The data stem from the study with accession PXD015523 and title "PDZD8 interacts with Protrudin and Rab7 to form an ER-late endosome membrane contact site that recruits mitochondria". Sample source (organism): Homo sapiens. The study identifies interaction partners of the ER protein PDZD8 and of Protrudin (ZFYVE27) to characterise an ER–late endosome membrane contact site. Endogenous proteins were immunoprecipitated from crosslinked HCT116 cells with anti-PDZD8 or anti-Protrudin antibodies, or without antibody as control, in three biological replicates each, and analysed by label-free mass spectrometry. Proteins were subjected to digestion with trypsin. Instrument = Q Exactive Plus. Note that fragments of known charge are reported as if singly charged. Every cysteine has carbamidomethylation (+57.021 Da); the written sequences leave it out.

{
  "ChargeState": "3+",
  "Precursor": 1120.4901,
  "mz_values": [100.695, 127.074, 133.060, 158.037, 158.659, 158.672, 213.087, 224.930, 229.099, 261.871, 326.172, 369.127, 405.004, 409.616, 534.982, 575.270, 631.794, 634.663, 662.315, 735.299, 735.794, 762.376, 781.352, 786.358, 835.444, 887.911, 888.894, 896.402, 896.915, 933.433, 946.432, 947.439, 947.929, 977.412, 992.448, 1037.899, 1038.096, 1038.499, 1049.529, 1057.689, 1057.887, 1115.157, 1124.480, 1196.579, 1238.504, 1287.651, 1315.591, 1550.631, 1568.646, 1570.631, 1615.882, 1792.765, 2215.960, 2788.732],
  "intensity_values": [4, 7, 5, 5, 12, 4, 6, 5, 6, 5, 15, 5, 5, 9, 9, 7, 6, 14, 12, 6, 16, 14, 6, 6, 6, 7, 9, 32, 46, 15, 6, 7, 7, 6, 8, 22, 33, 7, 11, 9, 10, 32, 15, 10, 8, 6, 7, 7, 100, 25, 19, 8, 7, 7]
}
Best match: APKPEDIDEEDDDVPDLVENFDEASKNEAN (strong)
Modified residues: none
Mass error: +0.0 ppm
Intensity explained: 32%
Bond coverage: 8 of 29
Protein match: Transcription factor BTF3 homolog 4 (BTF3L4, Q96K17)
Location: 129-158
Organism: Homo sapiens
Measured neutral mass: 3358.448 Da
Fragment matches: {"133.060": "y1", "326.172": "internal-PDL", "575.270": "y5", "662.315": "y6", "735.299": "b13(2+)", "781.352": "y14-H2O(2+)", "896.402": "y16(2+)", "977.412": "y9", "1124.480": "y10", "1238.504": "y11", "1550.631": "b14-H2O", "1568.646": "b14"}